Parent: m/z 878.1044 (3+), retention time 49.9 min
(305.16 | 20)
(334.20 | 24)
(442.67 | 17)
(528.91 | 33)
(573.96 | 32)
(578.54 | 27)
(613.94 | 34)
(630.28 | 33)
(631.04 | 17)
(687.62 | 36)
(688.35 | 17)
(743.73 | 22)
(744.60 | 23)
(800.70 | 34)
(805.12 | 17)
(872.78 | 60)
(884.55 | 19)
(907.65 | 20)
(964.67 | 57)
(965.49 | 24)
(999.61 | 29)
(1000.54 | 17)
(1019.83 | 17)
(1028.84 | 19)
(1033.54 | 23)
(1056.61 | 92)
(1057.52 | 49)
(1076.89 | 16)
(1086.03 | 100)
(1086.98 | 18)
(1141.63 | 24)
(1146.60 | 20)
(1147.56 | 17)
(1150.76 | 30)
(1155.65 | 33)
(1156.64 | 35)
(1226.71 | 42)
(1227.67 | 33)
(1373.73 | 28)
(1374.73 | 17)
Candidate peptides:
- YGLENQNDVLLFAVGDGNHSLASAK 0.99
Modifications: none; Cleavages seen: 15 of 24; Residues the ladder does not order: Y1-G2, D8-V9, G17-A22, S23-K25
Fragment annotation:
(305.16 | 20) (y3)
(334.20 | 24) (b3)
(442.67 | 17) (unassigned)
(528.91 | 33) (y11^2)
(573.96 | 32) (b10^2)
(578.54 | 27) (y12^2)
(613.94 | 34) (y13^2)
(630.28 | 33) (unassigned)
(631.04 | 17) (unassigned)
(687.62 | 36) (y14^2)
(688.35 | 17) (b6-17)
(743.73 | 22) (y15^2)
(744.60 | 23) (unassigned)
(800.70 | 34) (y16^2)
(805.12 | 17) (y23^3)
(872.78 | 60) (unassigned)
(884.55 | 19) (y9)
(907.65 | 20) (y18^2)
(964.67 | 57) (y19^2)
(965.49 | 24) (unassigned)
(999.61 | 29) (y10)
(1000.54 | 17) (y10 isotope)
(1019.83 | 17) (unassigned)
(1028.84 | 19) (y20^2)
(1033.54 | 23) (b9)
(1056.61 | 92) (y11)
(1057.52 | 49) (y11 isotope)
(1076.89 | 16) (unassigned)
(1086.03 | 100) (y21^2)
(1086.98 | 18) (unassigned)
(1141.63 | 24) (unassigned)
(1146.60 | 20) (b10)
(1147.56 | 17) (b10 isotope)
(1150.76 | 30) (unassigned)
(1155.65 | 33) (y12)
(1156.64 | 35) (unassigned)
(1226.71 | 42) (y13)
(1227.67 | 33) (y13 isotope)
(1373.73 | 28) (y14)
(1374.73 | 17) (y14 isotope)

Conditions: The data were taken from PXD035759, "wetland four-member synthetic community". Recorded for this sample: organism: Ruminiclostridium cellulolyticum + Desulfovibrio vulgaris + Methanospirillum hungatei + Methanosaeta concilii; strain: H10 + Hildenborough + JF-1 + GP6; material: cells (quad-culture cell pellet); medium: modified VM medium with 10 g/L cellulose. Peptides were generated by digestion with trypsin. Spectra were acquired by HCD fragmentation; the instrument was LTQ Orbitrap Elite. Fragments were measured at unit resolution, so match them within 0.5 m/z.